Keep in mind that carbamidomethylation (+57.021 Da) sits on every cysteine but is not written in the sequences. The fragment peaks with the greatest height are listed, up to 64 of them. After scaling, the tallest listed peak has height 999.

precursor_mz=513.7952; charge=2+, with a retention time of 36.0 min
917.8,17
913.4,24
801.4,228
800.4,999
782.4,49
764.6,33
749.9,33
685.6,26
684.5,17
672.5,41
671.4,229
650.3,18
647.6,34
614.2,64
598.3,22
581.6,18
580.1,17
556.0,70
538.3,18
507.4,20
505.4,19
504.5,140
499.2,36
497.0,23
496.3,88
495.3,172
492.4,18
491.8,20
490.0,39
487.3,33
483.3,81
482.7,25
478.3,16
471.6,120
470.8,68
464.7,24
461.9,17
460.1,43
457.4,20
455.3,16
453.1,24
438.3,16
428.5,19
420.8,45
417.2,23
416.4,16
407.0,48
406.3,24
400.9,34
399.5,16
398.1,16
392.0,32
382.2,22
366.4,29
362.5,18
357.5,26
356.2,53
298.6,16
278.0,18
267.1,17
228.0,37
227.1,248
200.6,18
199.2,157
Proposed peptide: IIEGE(+14.02)PNLK
Estimated probability: 0.90
Lower-ranked matches: -
Mods: methylation on E5 | Monoisotopic mass: 1025.5757 Da | Precursor error: +0.1 ppm | Intensity explained: 55% | Taxon: Homo sapiens | Precursor neutral mass: 1025.576 Da | Residues the ladder does not order: E5-K9
Labelled peaks:
199.2  a2
227.1  b2
457.4  y8(2+)
504.5  precursor-18(2+)
614.2  y5
671.4  y6
672.5  y6 13C
782.4  y7-18
800.4  y7
801.4  y7 13C
913.4  y8

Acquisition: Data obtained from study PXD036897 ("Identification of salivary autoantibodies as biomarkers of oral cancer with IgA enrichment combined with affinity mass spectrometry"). Source organism: Homo sapiens. Conditions of this sample: run type: fraction series; strain: OECM-1 and SCC4 cell lysate (mixed); material: antigens immunoprecipitated with salivary IgA; treatment: pull-down with pooled salivary IgA (peptide M beads); extract: SDS-PAGE in-gel tryptic digest; fraction: gel slice 04. The peptides result from digestion with trypsin. Fragmentation was carried out by CID, with LTQ Orbitrap XL as the instrument. Fragment m/z values are accurate only to about 0.5.